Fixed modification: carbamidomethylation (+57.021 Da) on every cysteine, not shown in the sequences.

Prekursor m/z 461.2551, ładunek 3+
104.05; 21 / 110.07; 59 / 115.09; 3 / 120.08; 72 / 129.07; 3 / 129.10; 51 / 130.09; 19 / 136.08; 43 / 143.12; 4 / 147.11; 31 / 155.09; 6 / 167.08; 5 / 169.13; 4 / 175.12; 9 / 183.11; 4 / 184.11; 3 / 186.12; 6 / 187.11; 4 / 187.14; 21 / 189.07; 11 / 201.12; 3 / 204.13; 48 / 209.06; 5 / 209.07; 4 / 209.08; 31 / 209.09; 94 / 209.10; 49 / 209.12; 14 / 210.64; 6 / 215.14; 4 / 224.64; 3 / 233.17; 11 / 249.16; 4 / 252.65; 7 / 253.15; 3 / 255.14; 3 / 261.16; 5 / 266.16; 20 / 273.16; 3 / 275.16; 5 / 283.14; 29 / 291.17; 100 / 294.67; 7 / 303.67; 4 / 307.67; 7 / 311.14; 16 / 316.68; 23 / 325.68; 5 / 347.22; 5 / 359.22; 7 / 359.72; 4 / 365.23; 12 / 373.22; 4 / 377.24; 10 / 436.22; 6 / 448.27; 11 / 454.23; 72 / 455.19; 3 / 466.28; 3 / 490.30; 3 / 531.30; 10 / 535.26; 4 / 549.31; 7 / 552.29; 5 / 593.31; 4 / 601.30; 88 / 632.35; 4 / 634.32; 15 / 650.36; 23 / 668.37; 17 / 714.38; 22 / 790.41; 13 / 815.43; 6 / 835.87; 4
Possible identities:
1. HKVTTTIFYSGK (0.99)
Modifications: none; Precursor error: +2.4 ppm; Bonds covered: 10 of 11; Neutral mass: 1380.743 Da
Ions assigned: 110.07 (imm(H)), 120.08 (imm(F)), 129.10 (y(1)-H2O+), 130.09 (y(1)-NH3+), 136.08 (imm(Y)), 147.11 (y(1)+), 183.11 (internal-VT-H2O), 186.12 (y(2)-H2O+), 187.11 (y(2)-NH3+), 187.14 (internal-TI-CO), 201.12 (internal-VT), 204.13 (y(2)+), 215.14 (internal-TI), 224.64 (b(4)-H2O++), 233.17 (internal-IF-CO), 261.16 (internal-IF), 266.16 (b(2)+), 273.16 (y(3)-H2O+), 275.16 (b(5)-H2O++), 283.14 (internal-FY-CO), 291.17 (y(3)+), 311.14 (internal-FY), 325.68 (b(6)-H2O++), 347.22 (b(3)-H2O+), 365.23 (b(3)+), 436.22 (y(4)-H2O+), 448.27 (b(4)-H2O+), 454.23 (y(4)+), 455.19 (internal-FYSG), 466.28 (b(4)+), 549.31 (b(5)-H2O+), 601.30 (y(5)+), 650.36 (b(6)-H2O+), 668.37 (b(6)+), 714.38 (y(6)+), 815.43 (y(7)+)

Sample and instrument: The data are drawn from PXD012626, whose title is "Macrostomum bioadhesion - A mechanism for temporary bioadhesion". Organism(s): Macrostomum lignano. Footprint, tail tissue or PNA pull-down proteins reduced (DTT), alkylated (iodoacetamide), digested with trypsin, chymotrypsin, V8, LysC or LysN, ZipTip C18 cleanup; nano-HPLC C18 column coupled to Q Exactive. Recorded for this sample: strain: DV1; material: tail tissue; extract: deglycosylated. Protease for the digest: trypsin. Fragmentation was carried out by HCD, with Q Exactive as the instrument.